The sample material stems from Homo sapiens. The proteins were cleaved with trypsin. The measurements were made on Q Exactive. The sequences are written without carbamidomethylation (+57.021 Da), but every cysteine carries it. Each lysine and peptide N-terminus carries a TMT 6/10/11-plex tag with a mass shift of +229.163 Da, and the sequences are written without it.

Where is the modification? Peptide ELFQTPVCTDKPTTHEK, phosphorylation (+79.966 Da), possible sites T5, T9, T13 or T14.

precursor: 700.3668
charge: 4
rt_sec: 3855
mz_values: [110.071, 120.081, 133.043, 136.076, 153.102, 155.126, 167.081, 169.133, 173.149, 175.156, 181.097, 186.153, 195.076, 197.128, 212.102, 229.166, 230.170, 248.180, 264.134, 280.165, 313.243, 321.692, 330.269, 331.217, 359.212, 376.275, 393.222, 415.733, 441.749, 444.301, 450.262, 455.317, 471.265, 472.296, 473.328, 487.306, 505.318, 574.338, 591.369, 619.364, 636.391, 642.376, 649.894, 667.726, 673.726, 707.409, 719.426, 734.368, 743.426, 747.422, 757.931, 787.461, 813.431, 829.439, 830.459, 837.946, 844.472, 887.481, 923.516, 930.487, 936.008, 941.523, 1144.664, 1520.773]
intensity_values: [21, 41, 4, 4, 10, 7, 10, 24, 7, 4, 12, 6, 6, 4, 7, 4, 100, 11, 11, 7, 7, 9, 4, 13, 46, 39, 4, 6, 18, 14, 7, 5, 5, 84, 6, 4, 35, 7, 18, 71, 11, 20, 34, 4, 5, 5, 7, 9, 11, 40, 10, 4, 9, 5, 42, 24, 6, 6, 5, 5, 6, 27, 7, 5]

It is on T5, making the peptide ELFQT(ph)PVCTDKPTTHEK. The fragment evidence, y9²⁺ at 757.931, y10²⁺ at 837.946 and y12²⁺ at 936.008, agrees with T5 but not with T9. There is a fit between y7²⁺ at 649.894, y10²⁺ at 837.946 and y6 at 941.523 and T5, and none between y7²⁺ at 649.894, y10²⁺ at 837.946 and y6 at 941.523 and T13. The signal assigned to y7²⁺ at 649.894, y10²⁺ at 837.946 and y6 at 941.523 is compatible with T5 and not with T14.

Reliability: 99%
Peak assignments: 376.275 is y1 +K, 505.318 is y2 +E, 642.376 is y3 +H, 321.692 is y3²⁺, 743.426 is y4 +T, 844.472 is y5 +T, 941.523 is y6 +P, 471.265 is y6²⁺, 649.894 is y7²⁺ +K, 707.409 is y8²⁺ +D, 757.931 is y9²⁺ +T, 837.946 is y10²⁺ +C, 887.481 is y11²⁺ +V, 936.008 is y12²⁺ +P, 359.212 is b1 +E, 472.296 is b2 +L, 619.364 is b3 +F, 747.422 is b4 +Q, 487.306 is y2-H2O, 923.516 is y6-H2O, 829.439 is y10-NH3²⁺, 830.459 is b5-H3PO4, 331.217 is a1, 444.301 is a2, 591.369 is a3, 719.426 is a4, 169.133 is internal PV-CO, 197.128 is internal PV, 455.317 is internal KP, 574.338 is internal TDK, 734.368 is internal CTDK, 930.487 is internal PVCTDK, 110.071 is immonium H, 120.081 is immonium F, 133.043 is immonium C(cam), 230.170 is cleaved tag